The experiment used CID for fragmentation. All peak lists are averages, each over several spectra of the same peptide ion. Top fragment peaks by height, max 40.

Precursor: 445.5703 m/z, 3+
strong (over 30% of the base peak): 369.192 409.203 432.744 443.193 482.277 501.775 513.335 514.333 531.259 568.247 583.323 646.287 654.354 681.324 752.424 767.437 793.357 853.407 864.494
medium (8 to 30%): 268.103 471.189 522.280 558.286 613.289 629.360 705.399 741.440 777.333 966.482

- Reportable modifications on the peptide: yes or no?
  No modifications to list.

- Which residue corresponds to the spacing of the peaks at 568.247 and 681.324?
  The interval measures 113.077 and matches leucine or isoleucine (L/I), residue mass 113.084.

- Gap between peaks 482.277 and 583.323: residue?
  The residue mass of threonine (T) is 101.048, which matches the gap of 101.046.

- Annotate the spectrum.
  369.192  y3 +HGR
482.277  y4 +L
583.323  y5 +T
654.354  y6 +A
767.437  y7 +L
864.494  y8 +P
432.744  y8^2
471.189  b4
568.247  b5 +P
681.324  b6 +L
853.407  b8 +AT
966.482  b9 +L
443.193  a4

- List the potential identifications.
  GEFHPLATLHGR [99%]

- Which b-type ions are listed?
  b4, b5, b6, b8 and b9.

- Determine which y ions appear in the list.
  y3, y4, y5, y6, y7 and y8.